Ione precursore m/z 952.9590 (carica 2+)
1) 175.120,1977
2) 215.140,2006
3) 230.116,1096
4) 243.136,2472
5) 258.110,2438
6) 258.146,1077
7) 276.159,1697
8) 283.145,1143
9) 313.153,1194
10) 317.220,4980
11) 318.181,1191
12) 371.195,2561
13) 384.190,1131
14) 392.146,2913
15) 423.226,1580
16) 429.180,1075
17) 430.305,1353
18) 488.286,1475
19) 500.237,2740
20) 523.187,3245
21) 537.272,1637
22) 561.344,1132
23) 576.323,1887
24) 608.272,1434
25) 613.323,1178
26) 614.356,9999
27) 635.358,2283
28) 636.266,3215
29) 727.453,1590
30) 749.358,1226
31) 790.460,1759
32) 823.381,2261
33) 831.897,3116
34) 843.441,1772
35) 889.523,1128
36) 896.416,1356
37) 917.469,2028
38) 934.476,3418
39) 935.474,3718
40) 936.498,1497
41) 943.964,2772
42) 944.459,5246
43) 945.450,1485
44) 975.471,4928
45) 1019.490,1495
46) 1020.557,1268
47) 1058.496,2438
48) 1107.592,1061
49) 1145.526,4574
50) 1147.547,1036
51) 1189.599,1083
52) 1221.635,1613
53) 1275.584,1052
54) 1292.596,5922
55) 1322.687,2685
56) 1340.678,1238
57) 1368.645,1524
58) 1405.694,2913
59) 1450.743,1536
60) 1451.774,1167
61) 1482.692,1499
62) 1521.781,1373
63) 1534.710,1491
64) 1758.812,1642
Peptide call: not identified
Precursor neutral mass: 1903.903 Da

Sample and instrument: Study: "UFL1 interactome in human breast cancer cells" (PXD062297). Sample: Homo sapiens. Sample details: strain: MDA-MB-231; material: cells; genotype: stable expression of Flag-UFL1; treatment: MG132; anti-Flag pull-down of Flag-UFL1; time: 6 h MG132; extract: anti-Flag immunoprecipitate, in-gel tryptic digest. Proteins were subjected to digestion with trypsin. Run on Q Exactive, fragmented with HCD.